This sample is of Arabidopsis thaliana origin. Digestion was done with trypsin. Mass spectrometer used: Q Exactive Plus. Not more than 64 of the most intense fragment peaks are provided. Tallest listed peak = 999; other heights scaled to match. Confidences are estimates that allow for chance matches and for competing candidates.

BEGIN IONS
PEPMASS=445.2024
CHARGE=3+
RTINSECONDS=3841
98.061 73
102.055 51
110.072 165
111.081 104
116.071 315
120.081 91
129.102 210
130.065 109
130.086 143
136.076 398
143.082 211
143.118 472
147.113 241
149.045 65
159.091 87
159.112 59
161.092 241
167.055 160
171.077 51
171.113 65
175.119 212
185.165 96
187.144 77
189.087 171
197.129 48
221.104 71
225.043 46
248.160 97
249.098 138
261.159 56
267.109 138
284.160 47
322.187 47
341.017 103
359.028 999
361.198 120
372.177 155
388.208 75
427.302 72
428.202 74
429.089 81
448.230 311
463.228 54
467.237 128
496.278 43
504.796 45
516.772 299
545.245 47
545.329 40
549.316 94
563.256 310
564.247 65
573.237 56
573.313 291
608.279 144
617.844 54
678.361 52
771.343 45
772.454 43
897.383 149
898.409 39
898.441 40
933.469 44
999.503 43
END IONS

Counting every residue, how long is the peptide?
12 amino acid residues.

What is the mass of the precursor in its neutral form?
From (m/z − 1.00728) × 3 we get 1332.585 Da.

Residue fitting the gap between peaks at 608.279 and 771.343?
That is a gap of 163.064, so it matches tyrosine (Y) (residue mass 163.063).

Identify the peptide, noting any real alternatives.
GIEHGGGYDSWR (prob. 0.99)

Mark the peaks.
102.055 is imm(E) | 110.072 is imm(H) | 136.076 is imm(Y) | 143.118 is a2 | 159.091 is imm(W) | 171.113 is b2 | 175.119 is y1 | 361.198 is y2 | 448.230 is y3 | 545.245 is y4-H2O | 563.256 is y4 | 573.237 is y10-H2O++ | 608.279 is b7 | 771.343 is b8 | 897.383 is y8